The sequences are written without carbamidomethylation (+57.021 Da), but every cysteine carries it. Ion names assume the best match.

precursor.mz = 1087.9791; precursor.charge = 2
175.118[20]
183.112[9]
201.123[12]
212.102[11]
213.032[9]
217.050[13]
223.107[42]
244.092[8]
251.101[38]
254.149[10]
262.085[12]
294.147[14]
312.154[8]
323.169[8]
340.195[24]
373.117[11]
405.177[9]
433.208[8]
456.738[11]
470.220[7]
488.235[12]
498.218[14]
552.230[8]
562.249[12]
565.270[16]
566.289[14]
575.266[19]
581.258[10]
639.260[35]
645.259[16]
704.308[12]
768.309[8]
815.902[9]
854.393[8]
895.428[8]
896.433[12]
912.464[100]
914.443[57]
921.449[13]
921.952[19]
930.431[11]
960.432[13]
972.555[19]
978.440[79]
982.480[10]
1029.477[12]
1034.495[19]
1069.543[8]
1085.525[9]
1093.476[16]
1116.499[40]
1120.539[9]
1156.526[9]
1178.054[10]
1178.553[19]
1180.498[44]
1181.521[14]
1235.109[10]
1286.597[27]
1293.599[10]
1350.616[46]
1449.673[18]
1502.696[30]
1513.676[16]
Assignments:
- 294.147: y2 +M[Oxidation]K
- 552.230: y4 +EE
- 639.260: y5 +S
- 768.309: y6 +E
- 978.440: y8 +PL
- 1093.476: y9 +D
- 1180.498: y10 +S
- 1293.599: y11 +I
- 1350.616: y12 +G
- 1513.676: y13 +Y
- 201.123: b2 +IS
- 405.177: y3-H2O
- 488.235: y4-CH4SO
- 575.266: y5-CH4SO
- 704.308: y6-CH4SO
- 914.443: y8-CH4SO
- 960.432: y8-H2O
- 1029.477: y9-CH4SO
- 1116.499: y10-CH4SO
- 1449.673: y13-CH4SO
- 183.112: b2-H2O
- 254.149: b3-H2O
- 498.218: b5-NH3
- 645.259: b6-NH3
Call: ISAENM[Oxidation]YGISDPLESEEM[Oxidation]K, probability 0.99
Precursor mass error: +1.9 ppm | Bonds covered: 11 of 18 | Taxon: Danio rerio | Measured neutral mass: 2173.944 Da | Order taken from the database: I1-S2, A3-M6, P12-L13, M18-K19

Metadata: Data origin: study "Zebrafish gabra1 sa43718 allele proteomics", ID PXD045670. Taxon: Danio rerio. Sample conditions: material: whole brain homogenate. Proteins were proteolysed with trypsin. Acquisition was done on Q Exactive.